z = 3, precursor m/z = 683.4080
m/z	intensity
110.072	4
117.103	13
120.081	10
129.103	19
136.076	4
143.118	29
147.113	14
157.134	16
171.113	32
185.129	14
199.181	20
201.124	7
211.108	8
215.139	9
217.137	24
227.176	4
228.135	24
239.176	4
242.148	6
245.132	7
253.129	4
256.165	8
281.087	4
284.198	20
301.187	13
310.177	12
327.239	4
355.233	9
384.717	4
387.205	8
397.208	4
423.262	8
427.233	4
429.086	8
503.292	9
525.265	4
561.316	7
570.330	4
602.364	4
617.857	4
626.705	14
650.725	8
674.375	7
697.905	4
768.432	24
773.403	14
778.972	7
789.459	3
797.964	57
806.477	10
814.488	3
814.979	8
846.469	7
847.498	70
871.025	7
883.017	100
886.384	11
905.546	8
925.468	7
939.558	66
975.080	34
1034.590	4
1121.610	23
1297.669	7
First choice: VALAVSLNLRTFLRLQPH, probability 90%
Mods: none
Theoretical neutral mass: 2047.2055 Da
Precursor error: -1.6 ppm
Backbone bonds with an ion: 7 of 17
Species: Homo sapiens
Precursor neutral mass: 2047.202 Da
Marked peaks:
- imm H, 110.072
- imm F, 120.081
- a2, 143.118
- int AL-CO, 157.134
- b2, 171.113
- int AL, 185.129
- int SL, 201.124
- int LN, 228.135
- int LQ, 242.148
- y2, 253.129
- int ALA, 256.165
- b3, 284.198
- a4, 327.239
- b4, 355.233
- y16+++, 626.705
- y11++, 697.905
- y13++, 797.964
- y14++, 847.498
- y15++, 883.017
- y16++, 939.558
- y17++, 975.080

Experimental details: Derived from Homo sapiens. Peptides were fragmented with HCD.